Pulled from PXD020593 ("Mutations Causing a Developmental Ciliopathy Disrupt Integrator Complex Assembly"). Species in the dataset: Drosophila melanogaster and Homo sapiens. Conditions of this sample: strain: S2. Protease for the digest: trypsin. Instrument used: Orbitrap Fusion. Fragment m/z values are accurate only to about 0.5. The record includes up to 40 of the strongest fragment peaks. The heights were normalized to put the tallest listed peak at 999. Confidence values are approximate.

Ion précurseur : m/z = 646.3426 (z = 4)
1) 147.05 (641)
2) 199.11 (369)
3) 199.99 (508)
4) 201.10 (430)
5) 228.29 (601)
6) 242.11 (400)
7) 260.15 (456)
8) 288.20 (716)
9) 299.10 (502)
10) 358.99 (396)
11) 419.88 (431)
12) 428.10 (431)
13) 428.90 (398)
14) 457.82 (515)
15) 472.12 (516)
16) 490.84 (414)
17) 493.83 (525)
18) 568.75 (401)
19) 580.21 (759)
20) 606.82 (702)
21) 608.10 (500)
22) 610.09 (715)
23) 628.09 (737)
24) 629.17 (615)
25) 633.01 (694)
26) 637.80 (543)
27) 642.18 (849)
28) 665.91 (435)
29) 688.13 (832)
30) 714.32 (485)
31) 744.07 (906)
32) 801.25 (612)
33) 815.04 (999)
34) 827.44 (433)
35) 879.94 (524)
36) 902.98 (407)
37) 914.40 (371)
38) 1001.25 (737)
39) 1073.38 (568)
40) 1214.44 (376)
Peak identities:
* 147.05 = y1
* 260.15 = y2
* 358.99 = y3
* 457.82 = b9(2+)
* 472.12 = y4
* 606.82 = b12(2+)
* 642.18 = b13(2+)
* 688.13 = y6
* 744.07 = b7
* 801.25 = y7
* 815.04 = b8
* 1001.25 = y9
Peptide call: HEEGGYAAVANIANLAEALTDIVIK - 99%
Mods: none
Calculated monoisotopic mass: 2581.3388 Da
Intensity explained: 36%
Backbone bonds with an ion: 12 of 24
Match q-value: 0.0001
Protein's organism: Drosophila melanogaster